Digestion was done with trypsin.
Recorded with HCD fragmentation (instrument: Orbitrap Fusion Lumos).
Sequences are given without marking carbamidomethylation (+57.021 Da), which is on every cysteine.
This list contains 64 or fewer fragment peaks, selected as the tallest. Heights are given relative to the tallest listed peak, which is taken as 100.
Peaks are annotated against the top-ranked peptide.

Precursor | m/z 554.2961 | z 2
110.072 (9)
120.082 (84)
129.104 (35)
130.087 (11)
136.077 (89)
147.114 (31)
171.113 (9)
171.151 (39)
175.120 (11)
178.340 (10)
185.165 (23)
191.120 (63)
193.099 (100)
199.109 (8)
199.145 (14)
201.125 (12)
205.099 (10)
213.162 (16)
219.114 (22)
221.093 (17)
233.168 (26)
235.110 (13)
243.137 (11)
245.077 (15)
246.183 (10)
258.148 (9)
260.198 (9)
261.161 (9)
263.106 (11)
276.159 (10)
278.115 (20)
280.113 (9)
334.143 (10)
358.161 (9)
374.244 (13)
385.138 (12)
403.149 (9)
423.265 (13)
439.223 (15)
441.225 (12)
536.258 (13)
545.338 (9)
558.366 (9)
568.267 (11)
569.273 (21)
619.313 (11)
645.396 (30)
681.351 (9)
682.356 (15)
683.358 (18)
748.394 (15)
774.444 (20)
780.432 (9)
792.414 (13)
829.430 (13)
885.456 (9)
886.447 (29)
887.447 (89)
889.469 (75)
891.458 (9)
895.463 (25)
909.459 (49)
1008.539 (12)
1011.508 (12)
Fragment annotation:
147.114 → y1
260.198 → y2
374.244 → y3
558.366 → y5
645.396 → y6
774.444 → y7
889.469 → y8
219.114 → b2
334.143 → b3
129.104 → y1-H2O
130.087 → y1-NH3
191.120 → a2
403.149 → int. DESA
120.082 → imm F
Candidate sequences: {"AFDESAINLK": 0.90}
Error: +15.2 ppm
Bonds covered: 7 of 9
Apparently also in the isolation window: GYGFIEYEK [z=2] - b2 221.093, y2 276.159, b3 278.115, y3 439.223, y4 568.267, y5 681.351